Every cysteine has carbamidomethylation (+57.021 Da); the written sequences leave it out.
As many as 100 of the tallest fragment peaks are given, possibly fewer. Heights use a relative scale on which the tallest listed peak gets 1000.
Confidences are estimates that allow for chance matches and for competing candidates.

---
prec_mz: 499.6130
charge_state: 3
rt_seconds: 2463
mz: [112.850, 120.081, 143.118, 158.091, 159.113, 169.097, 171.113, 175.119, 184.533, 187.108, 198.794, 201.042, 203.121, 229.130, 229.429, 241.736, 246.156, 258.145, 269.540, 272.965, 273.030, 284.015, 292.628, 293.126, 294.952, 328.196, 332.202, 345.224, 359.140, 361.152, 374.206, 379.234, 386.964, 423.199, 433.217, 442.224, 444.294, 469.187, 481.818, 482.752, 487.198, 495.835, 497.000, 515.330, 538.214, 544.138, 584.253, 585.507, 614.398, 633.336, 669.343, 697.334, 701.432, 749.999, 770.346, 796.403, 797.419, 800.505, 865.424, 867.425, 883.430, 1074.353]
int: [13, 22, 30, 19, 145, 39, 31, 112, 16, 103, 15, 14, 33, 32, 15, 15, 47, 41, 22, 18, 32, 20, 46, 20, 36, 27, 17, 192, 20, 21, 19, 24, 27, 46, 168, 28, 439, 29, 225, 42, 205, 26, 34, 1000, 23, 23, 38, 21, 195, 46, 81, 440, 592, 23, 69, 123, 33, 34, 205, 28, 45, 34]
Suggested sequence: GPGM(+15.99)GAPLVSVAVVAR - confident, 99%
Modified residues: oxidation on M4 | Formula: C65H113N19O19S | Calculated monoisotopic mass: 1495.8181 Da | Mass error: -0.6 ppm | Cleavages seen: 11 of 15 | From protein: tRNA N6-adenosine threonylcarbamoyltransferase (OSGEP, Q9NPF4) | Taxon: Homo sapiens
Marked peaks: 143.12 VA-28 internal, 158.09 y1-17, 159.11 VS-28 internal, 169.10 AP internal, 171.11 VA internal, 175.12 y1, 187.11 VS internal, 229.13 y2-17, 246.16 y2, 258.15 SVA internal, 328.20 y3-17, 345.22 y3, 359.14 b4, 423.20 b6-64, 444.29 y4, 469.19 b6-18, 487.20 b6, 515.33 y5, 584.25 b7, 614.40 y6, 633.34 b8-64, 669.34 a8, 697.33 b8, 701.43 y7, 796.40 b9, 800.51 y8, 865.42 b10-18, 883.43 b10

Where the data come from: Sample species: Homo sapiens. Digestion: trypsin. Fragmentation was carried out by HCD.